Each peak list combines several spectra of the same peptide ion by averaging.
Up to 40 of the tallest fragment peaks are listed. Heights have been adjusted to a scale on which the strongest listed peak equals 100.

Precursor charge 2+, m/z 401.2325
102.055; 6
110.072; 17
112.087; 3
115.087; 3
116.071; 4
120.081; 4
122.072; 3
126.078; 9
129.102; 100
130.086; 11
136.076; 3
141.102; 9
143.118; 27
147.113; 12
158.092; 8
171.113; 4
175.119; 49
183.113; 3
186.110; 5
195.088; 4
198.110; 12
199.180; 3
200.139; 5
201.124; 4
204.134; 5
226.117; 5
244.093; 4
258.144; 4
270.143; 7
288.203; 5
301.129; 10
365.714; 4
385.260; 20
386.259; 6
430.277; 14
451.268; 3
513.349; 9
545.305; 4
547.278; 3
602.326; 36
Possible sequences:
  AKGDALAR: 0.99
PTMs: none
Molecular formula: C33H60N12O11
Theoretical neutral mass: 800.4505 Da
Matched intensity: 30%
Bond coverage: 5 of 7
Protein match: Phosphoribosylformylglycinamidine synthase (purL, P15254)
Species: Escherichia coli
Fragment matches: imm(R-NH3) = 112.087; y1-NH3 = 158.092; y1 = 175.119; b2-NH3 = 183.113; b2 = 200.139; internal-GDA = 244.093; b6-NH3++ = 270.143; y7++ = 365.714; y4 = 430.277; y5 = 545.305; y6 = 602.326

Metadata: The sample under study is from Escherichia coli. Fragmentation method: HCD.